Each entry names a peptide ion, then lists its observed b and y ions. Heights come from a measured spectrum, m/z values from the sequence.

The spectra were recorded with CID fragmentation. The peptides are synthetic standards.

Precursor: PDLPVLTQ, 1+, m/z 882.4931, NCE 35
326.171 13 b3
361.208 4 y3
423.224 8 b4
522.292 47 b5
557.329 92 y5
635.376 100 b6
670.413 23 y6
736.424 88 b7

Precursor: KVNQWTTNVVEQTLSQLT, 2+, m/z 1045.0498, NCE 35
448.240 3 y4
470.272 1 b4
561.324 2 y5
656.352 6 b5
662.372 3 y6
757.399 7 b6
764.891 3 b13++
790.430 7 y7
821.433 5 b14++
858.447 5 b7
864.949 6 b15++
919.473 15 y8
928.979 20 b16++
972.490 8 b8
985.521 100 b17++
1018.542 10 y9
1071.558 18 b9
1117.610 2 y10
1170.627 28 b10
1231.653 2 y11
1299.669 13 b11
1332.701 2 y12
1427.728 11 b12
1433.748 2 y13
1528.775 6 b13
1619.828 1 y14
1641.859 13 b14
1728.891 5 b15

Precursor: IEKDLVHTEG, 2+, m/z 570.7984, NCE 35
243.134 43 b2
306.130 10 y3
328.174 7 y6++
371.229 12 b3
385.688 7 y7++
443.188 98 y4
449.735 69 y8++
468.761 10 b8++
486.256 26 b4
514.256 95 y9++
533.282 100 b9++
542.257 57 y5
599.340 14 b5
655.341 24 y6
698.408 64 b6
770.368 57 y7
835.467 71 b7
898.463 52 y8
936.515 14 b8

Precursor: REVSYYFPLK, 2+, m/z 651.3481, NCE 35
260.197 7 y2
286.151 2 b2
357.250 33 y3
385.219 2 b3
399.693 2 b6++
459.242 2 y7++
472.251 2 b4
473.227 5 b7++
504.318 12 y4
508.776 2 y8++
521.753 12 b8++
573.297 4 y9++
578.295 2 b9++
635.315 10 b5
667.381 1 y5
798.378 23 b6
830.445 2 y6
917.477 15 y7
945.446 100 b7
1016.545 1 y8
1145.588 3 y9
1155.583 24 b9

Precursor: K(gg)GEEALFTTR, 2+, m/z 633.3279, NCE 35
276.167 14 y2
300.167 15 b2
315.148 5 b5++
354.706 1 y6++
371.690 4 b6++
377.214 54 y3
419.227 2 y7++
429.209 32 b3
445.224 3 b7++
483.748 6 y8++
495.748 4 b8++
512.259 3 y9++
524.283 100 y4
546.272 2 b9++
558.252 30 b4
637.367 3 y5
708.404 54 y6
742.373 63 b6
837.446 50 y7
889.441 43 b7
966.489 31 y8
990.489 12 b8
1023.511 15 y9
1091.537 3 b9

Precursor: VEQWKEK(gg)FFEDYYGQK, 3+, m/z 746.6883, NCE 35
229.118 14 b2
275.171 1 y2
329.663 1 y5++
332.193 11 y3
357.177 24 b3
495.256 18 y4
521.769 12 b7++
525.232 12 y8++
543.256 18 b4
595.304 31 b8++
598.767 10 y9++
658.320 45 y5
668.838 21 b9++
671.351 54 b5
719.836 16 y10++
733.359 12 b10++
773.346 67 y6
784.357 5 y11++
790.873 25 b11++
800.394 13 b6
848.404 80 y12++
872.404 8 b12++
902.389 89 y7
941.444 100 y13++
953.936 17 b13++
982.447 6 b14++
1005.473 57 y14++
1042.532 11 b7
1046.476 7 b15++
1049.457 91 y8
1069.995 15 y15++
1189.600 9 b8
1196.526 36 y9
1336.668 1 b9
1438.664 2 y10
1567.706 2 y11

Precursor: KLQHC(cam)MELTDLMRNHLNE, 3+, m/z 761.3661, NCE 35
242.186 2 b2
262.103 9 y2
370.245 2 b3
375.187 4 y3
464.212 4 b7++
507.304 9 b4
512.246 6 y4
513.761 15 y8++
520.754 11 b8++
571.278 9 b9++
621.798 6 y10++
626.289 21 y5
628.792 21 b10++
667.334 4 b5
678.340 13 y11++
685.334 15 b11++
742.862 4 y12++
750.854 11 b12++
782.390 9 y6
808.382 6 y13++
828.905 6 b13++
885.926 26 b14++
888.397 17 y14++
913.431 11 y7
927.418 9 b7
954.456 96 b15++
956.927 19 y15++
1010.997 100 b16++
1020.956 2 y16++
1026.515 6 y8
1040.502 2 b8
1068.019 2 b17++
1077.498 19 y17++
1141.549 6 b9
1242.590 4 y10
1256.576 9 b10

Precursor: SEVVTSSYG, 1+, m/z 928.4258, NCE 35
415.219 2 b4
514.214 12 y5
516.266 10 b5
603.298 13 b6
613.283 9 y6
690.330 27 b7
712.351 6 y7
853.394 100 b8

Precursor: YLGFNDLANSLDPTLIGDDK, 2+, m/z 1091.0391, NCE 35
434.188 17 y4
547.272 24 y5
595.287 3 b5
660.356 7 y6
710.314 6 b6
736.386 1 y14++
761.404 2 y7
823.398 8 b7
850.921 2 y16++
858.457 100 y8
894.436 11 b8
924.455 12 y17++
952.965 7 y18++
973.484 70 y9
1008.479 7 b9
1009.507 27 y19++
1173.600 31 y11
1208.595 15 b11
1287.643 32 y12
1323.622 55 b12
1358.680 34 y13
1420.674 4 b13
1471.764 7 y14
1521.722 5 b14
1586.791 6 y15
1634.806 8 b15
1700.834 8 y16
1747.890 21 b16
1904.924 3 y18
1919.938 7 b18

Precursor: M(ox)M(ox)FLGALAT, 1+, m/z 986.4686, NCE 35
295.078 1 b2
442.146 3 b3
545.329 2 y6
555.231 9 b4
612.252 2 b5
683.289 17 b6
692.398 3 y7
796.373 63 b7
839.433 10 y8
867.410 100 b8

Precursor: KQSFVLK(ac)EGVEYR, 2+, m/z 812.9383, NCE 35
257.161 5 b2
338.182 37 y2
344.193 2 b3
352.211 1 b6++
461.735 3 y7++
467.225 19 y3
491.261 5 b4
518.277 2 y8++
530.295 3 b9++
566.293 11 y4
567.811 3 y9++
579.830 3 b10++
590.330 16 b5
623.315 60 y5
641.346 2 y10++
684.862 8 y11++
703.414 25 b6
725.882 2 b12++
748.891 31 y12++
752.357 59 y6
873.519 23 b7
922.463 69 y7
1002.562 30 b8
1035.547 100 y8
1059.583 5 b9
1134.615 49 y9
1158.652 18 b10
1281.684 29 y10
1287.694 39 b11
1368.716 93 y11
1450.758 7 b12
1496.774 26 y12

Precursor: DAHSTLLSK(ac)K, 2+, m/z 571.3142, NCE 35
317.218 5 y2
324.130 16 b3
404.250 17 y3
411.162 8 b4
478.282 100 y8++
512.210 5 b5
513.801 30 y9++
517.334 15 y4
625.294 8 b6
630.419 13 y5
731.466 21 y6
738.378 13 b7
818.498 51 y7
825.410 4 b8
955.557 3 y8
995.516 5 b9

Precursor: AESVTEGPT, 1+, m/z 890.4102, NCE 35
274.140 9 y3
288.119 10 b3
387.187 13 b4
403.182 29 y4
488.235 22 b5
504.230 87 y5
603.298 14 y6
617.278 91 b6
674.299 100 b7
690.330 41 y7
771.352 19 b8
819.373 28 y8